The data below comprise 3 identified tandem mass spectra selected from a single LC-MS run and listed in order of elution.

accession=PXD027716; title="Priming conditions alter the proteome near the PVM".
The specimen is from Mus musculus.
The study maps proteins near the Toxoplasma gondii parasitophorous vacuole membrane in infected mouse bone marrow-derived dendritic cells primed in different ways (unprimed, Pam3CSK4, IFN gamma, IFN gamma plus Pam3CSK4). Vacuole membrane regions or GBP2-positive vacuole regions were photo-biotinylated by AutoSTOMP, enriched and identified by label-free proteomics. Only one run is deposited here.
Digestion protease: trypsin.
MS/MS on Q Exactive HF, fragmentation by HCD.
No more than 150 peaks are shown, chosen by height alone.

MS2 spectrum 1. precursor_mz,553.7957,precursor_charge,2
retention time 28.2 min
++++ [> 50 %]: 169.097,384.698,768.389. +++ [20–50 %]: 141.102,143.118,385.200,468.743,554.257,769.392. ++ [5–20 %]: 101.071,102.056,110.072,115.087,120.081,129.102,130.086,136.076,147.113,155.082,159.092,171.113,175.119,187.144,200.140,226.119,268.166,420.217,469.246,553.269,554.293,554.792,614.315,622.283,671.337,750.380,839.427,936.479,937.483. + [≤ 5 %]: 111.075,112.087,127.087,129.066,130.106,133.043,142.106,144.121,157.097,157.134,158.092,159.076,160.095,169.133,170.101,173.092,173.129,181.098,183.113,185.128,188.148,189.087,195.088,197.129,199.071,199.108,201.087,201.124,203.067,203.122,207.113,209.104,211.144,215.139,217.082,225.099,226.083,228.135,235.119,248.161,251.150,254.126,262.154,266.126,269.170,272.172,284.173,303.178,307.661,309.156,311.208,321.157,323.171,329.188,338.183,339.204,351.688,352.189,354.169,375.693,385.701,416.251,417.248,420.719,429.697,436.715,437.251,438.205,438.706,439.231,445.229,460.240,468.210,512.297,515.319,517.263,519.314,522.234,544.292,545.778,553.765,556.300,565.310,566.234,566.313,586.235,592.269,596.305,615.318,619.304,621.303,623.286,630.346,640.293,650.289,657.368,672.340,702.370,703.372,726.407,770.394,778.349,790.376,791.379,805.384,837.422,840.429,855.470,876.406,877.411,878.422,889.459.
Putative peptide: GLPAPGPGPTDK, probability 99%
Chemical formula: C49H79N13O16; Precursor error: +0.1 ppm; Intensity explained: 65%; Bonds covered: 8 of 11; Stretches of unproven order: G1-L2, P9-D11
Ions assigned: 768.389 y8; 384.698 y8++; 169.097 internal-PA; 141.102 internal-PA-CO; 769.392 y8 isotope; 143.118 a2; 385.200 y8++ isotope; 468.743 y10++; 129.102 y1-H2O; 614.315 y6; 268.166 b3; 671.337 y7; 936.479 y10; 147.113 y1; 155.082 internal-PG; 171.113 b2; 839.427 y9; 469.246 y10++ isotope; 420.217 y9++; 226.119 internal-APG; 130.086 y1-NH3; 937.483 y10 isotope; 750.380 y8-H2O; 770.394 y8 2nd isotope; 307.661 y6++; 672.340 y7 isotope; 615.318 y6 isotope; 385.701 y8++ 2nd isotope; 311.208 a4; 339.204 b4; 840.429 y9 isotope; 460.240 y4; 170.101 internal-PA isotope; 468.210 internal-PGPTD; 420.719 y9++ isotope; 189.087 internal-TD-CO; 323.171 internal-PAPG; 144.121 a2 isotope; 142.106 internal-PA-CO isotope; 211.144 internal-LP; 517.263 y5; 199.108 internal-PT; 217.082 internal-TD; 127.087 internal-PG-CO; 181.098 internal-PT-H2O; 596.305 y6-H2O; 269.170 b3 isotope; 199.071 internal-TD-H2O; 309.156 internal-PGPG; 375.693 y8-H2O++; 130.106 y1-H2O isotope

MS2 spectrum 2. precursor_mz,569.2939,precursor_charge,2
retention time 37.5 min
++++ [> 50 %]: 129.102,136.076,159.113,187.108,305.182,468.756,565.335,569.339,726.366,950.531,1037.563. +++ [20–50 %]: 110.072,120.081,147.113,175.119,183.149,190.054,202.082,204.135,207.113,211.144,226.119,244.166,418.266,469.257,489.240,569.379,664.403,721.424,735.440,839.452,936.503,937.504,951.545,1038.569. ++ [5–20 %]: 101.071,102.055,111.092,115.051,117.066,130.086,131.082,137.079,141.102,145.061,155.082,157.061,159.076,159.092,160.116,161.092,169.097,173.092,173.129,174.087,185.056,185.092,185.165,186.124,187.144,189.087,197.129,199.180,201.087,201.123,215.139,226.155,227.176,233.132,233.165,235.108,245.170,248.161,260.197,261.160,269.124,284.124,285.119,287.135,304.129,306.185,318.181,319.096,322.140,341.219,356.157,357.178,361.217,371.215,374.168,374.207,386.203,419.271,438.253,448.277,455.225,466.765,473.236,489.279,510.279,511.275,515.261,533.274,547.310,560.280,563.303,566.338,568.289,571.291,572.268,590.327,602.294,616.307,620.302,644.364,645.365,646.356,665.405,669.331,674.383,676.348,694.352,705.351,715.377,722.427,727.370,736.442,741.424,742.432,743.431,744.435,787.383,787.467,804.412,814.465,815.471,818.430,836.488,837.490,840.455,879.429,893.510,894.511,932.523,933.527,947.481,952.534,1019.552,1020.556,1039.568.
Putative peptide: SNPLYDTVTK, probability 99%
Chemical formula: C50H80N12O18; Precursor error: +1.7 ppm; Intensity explained: 21%; Bonds covered: 7 of 9; Stretches of unproven order: S1-N2, T7-V8
Ions assigned: 136.076 imm(Y); 726.366 y6; 468.756 y8++; 129.102 y1-H2O; 936.503 y8; 202.082 b2; 147.113 y1; 839.452 y7; 469.257 y8++ isotope; 937.504 y8 isotope; 727.370 y6 isotope; 130.086 y1-NH3; 185.056 b2-NH3; 563.303 y5; 248.161 y2; 448.277 y4; 137.079 imm(Y) isotope; 840.455 y7 isotope; 374.207 internal-PLY; 174.087 a2
Apparently also in the isolation window: VSGGTAVFITGK, charge 2, m/z 568.82; its peaks: 187.108 b2; 204.135 y2; 305.182 y3; 418.266 y4; 473.236 b6; 565.335 y5; 664.403 y6; 735.440 y7; 836.488 y8; 893.510 y9; 950.531 y10; 1037.563 y11

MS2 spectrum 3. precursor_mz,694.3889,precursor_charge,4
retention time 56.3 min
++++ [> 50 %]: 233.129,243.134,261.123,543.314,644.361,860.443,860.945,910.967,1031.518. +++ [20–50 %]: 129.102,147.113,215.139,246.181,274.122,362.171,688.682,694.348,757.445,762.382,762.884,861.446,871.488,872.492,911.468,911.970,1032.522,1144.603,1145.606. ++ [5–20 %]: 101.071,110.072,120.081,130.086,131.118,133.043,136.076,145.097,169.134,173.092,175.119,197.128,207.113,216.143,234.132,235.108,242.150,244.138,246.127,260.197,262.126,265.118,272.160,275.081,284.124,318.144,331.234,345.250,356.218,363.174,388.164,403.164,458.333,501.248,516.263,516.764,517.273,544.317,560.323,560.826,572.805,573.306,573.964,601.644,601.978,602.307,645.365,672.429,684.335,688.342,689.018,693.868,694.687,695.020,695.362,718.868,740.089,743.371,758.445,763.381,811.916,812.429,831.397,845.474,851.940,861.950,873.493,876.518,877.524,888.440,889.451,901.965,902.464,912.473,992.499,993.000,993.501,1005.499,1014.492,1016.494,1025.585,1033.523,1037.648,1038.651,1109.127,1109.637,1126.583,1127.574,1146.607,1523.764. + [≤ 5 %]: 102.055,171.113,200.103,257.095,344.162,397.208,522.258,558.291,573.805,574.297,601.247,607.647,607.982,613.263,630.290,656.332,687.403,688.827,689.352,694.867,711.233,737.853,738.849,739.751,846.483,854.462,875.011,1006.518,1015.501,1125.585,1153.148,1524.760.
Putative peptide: TAVAQSPATAQSLNFHLPLSVRPQLK, probability 90%
Chemical formula: C124H204N36O36; Precursor error: +0.9 ppm; Intensity explained: 20%; Bonds covered: 7 of 25; Stretches of unproven order: T1-A2, A4-S6, P7-Q11, S12-L17, P18-Q24
Ions assigned: 860.443 b17-H2O++; 860.945 b17-H2O++ isotope; 861.446 b17-H2O++ 2nd isotope; 147.113 y1; 129.102 y1-H2O; 1037.648 y9; 120.081 imm(F); 173.092 b2; 861.950 b17-H2O++ 3rd isotope; 1038.651 y9 isotope; 130.086 y1-NH3; 110.072 imm(H); 740.089 y20+++ isotope; 260.197 y2; 272.160 b3; 101.071 imm(Q); 145.097 a2; 1109.127 y20++; 1109.637 y20++ isotope; 875.011 y15++; 739.751 y20+++; 558.291 b6
Apparently also in the isolation window: LEIC[Carbamidomethyl]NLTPDALK, charge 2, m/z 693.87; its peaks: 243.134 b2; 331.234 y3; 356.218 b3; 543.314 y5; 630.290 b5; 644.361 y6; 743.371 b6; 757.445 y7; 871.488 y8; 1031.518 y9; 1144.603 y10